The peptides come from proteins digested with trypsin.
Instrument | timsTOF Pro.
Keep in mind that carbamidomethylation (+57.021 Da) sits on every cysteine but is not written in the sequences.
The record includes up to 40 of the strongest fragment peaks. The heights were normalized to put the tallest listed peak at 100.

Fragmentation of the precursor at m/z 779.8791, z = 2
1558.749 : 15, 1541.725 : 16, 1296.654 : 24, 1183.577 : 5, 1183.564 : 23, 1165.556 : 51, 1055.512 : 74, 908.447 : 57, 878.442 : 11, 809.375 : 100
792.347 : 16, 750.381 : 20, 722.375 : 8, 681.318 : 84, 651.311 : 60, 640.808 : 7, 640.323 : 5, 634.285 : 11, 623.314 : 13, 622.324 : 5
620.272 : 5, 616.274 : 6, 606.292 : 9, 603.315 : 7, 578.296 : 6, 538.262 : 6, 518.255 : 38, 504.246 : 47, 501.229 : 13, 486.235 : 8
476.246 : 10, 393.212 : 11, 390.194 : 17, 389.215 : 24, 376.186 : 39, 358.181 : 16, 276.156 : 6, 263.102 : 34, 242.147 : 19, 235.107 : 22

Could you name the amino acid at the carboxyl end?
K = lysine.

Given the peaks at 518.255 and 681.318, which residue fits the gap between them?
With a residue mass of 163.063, tyrosine (Y) matches the gap of 163.063.

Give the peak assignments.
| m/z | ion |
|---|---|
| 276.156 | y2 |
| 390.194 | y3 |
| 518.255 | y4 |
| 681.318 | y5 |
| 809.375 | y6 |
| 908.447 | y7 |
| 1055.512 | y8 |
| 1183.577 | y9 |
| 1296.654 | y10 |
| 722.375 | y11 2+ |
| 263.102 | b2 |
| 376.186 | b3 |
| 504.246 | b4 |
| 651.311 | b5 |
| 750.381 | b6 |
| 878.442 | b7 |
| 501.229 | y4-NH3 |
| 792.347 | y6-NH3 |
| 1165.556 | y9-H2O |
| 640.323 | y10-NH3 2+ |
| 358.181 | b3-H2O |
| 486.235 | b4-H2O |
| 634.285 | b5-NH3 |
| 235.107 | a2 |
| 476.246 | a4 |
| 623.314 | a5 |
| 1558.749 | precursor |
| 242.147 | internal-LQ |
| 389.215 | internal-FLQ |
| 538.262 | internal-FVQY |

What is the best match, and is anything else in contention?
DFLQFVQYQNEK
Match confidence: 0.99

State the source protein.
Uncharacterized protein YMR160W (YMR160W, Q03823), residues 646 to 657.

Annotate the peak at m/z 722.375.
m/z 722.375 is assigned as y11 2+, that is, the last 11 residues (FLQFVQYQNEK), charge 2+.